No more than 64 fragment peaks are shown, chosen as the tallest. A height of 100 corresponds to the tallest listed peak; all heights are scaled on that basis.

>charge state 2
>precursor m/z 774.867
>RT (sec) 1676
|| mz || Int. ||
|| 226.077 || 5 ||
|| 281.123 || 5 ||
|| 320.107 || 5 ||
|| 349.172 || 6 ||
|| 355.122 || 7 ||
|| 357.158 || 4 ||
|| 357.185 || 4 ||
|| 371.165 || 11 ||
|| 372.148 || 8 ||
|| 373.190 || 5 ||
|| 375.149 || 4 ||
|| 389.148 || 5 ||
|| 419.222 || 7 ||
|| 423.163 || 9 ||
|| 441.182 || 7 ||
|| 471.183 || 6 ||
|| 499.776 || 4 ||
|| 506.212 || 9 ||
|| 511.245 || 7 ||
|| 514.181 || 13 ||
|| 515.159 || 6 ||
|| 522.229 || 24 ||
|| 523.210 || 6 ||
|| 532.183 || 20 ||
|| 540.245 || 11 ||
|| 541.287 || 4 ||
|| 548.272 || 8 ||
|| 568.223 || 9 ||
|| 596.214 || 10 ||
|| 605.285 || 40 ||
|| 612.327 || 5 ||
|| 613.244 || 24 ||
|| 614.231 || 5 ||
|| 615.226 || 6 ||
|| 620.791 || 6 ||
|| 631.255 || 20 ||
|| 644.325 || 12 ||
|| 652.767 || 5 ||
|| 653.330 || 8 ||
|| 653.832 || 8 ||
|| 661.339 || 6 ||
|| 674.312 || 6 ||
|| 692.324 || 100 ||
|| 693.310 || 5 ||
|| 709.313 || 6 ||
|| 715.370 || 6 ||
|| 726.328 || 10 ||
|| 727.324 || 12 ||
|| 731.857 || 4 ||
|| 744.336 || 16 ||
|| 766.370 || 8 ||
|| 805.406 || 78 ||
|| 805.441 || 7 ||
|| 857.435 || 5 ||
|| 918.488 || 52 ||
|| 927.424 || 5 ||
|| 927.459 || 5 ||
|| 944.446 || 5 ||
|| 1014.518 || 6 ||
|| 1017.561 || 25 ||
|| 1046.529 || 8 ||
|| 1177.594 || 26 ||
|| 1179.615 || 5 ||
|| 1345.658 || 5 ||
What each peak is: 419.222 [y5] | 548.272 [y6 +E] | 605.285 [y7 +G] | 692.324 [y8 +S] | 805.406 [y9 +I] | 918.488 [y10 +I] | 1017.561 [y11 +V] | 1177.594 [y12 +C[Carbamidomethyl]] | 653.330 [y13++ +Q] | 372.148 [b3 +ENQ] | 532.183 [b4 +C[Carbamidomethyl]] | 631.255 [b5 +V] | 744.336 [b6 +I] | 857.435 [b7 +I] | 944.446 [b8 +S] | 674.312 [y8-H2O] | 644.325 [y13-H2O++] | 355.122 [b3-NH3] | 514.181 [b4-H2O] | 515.159 [b4-NH3] | 613.244 [b5-H2O] | 614.231 [b5-NH3] | 726.328 [b6-H2O] | 927.424 [b8-NH3] | 766.370 [precursor-NH3++] | 373.190 [internal C[Carbamidomethyl]VI] | 653.832 [y13++ isotope]
Shortlist:
- ENQC[Carbamidomethyl]VIISGESGAGK: 99%
Elemental formula: C62H105N19O25S | Matched intensity: 68% | Backbone bonds with an ion: 9 of 14 | Precursor neutral mass: 1547.719 Da

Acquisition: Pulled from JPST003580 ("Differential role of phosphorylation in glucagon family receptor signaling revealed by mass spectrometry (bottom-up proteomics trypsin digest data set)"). Sample: Homo sapiens. Recorded for this sample: strain: FreeStyle 293-F; material: cells; treatment: vehicle (DMSO); time: 10 min. The digest was prepared with trypsin.